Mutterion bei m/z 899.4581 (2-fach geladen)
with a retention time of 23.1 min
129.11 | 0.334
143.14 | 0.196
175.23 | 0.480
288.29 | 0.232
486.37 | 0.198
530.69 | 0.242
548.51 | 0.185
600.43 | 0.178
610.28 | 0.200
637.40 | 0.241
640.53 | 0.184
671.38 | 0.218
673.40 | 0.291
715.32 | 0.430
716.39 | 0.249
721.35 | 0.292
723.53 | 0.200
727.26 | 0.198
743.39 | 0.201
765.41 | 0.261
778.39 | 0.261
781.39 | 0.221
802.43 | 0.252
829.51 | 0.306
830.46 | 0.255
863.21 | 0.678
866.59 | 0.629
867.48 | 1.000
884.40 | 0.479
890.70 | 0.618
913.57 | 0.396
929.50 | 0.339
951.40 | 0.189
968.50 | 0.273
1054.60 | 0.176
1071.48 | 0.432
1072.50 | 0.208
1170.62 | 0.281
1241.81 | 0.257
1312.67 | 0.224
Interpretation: DKIEAAVNQNPEEGKR
Conf.: 0.95
Modified residues: none | Formula: C74H124N24O28 | Backbone bonds with an ion: 9 of 15 | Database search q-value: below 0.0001 | Protein: Trehalose-6-phosphate synthase (otsA, A0R4M9) | Organism: Mycolicibacterium smegmatis | Observed mass: 1796.902 Da
Peak assignments:
175.23  y1+
715.32  y6+
829.51  y7+
1071.48  y9+
1170.62  y10+
1241.81  y11+
1312.67  y12+
721.35  y13++
778.39  y14++
486.37  b4+
727.26  b7+
1054.60  y9-NH3+
610.28  b6-H2O+
951.40  b9-H2O+
600.43  a6+ or y5-H2O+
890.70  p-H2O++
716.39  y6+ iso1
1072.50  y9+ iso1

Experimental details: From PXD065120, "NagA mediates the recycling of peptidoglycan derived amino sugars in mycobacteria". The biological material was derived from Mycolicibacterium smegmatis. Recorded for this sample: material: whole cells; medium: Middlebrook 7H9; time: mid-exponential phase (OD600 0.8); genotype: nagA deletion mutant. The protease used was trypsin. Instrument: Orbitrap Fusion. The fragment scans are low resolution (about ±0.5 m/z).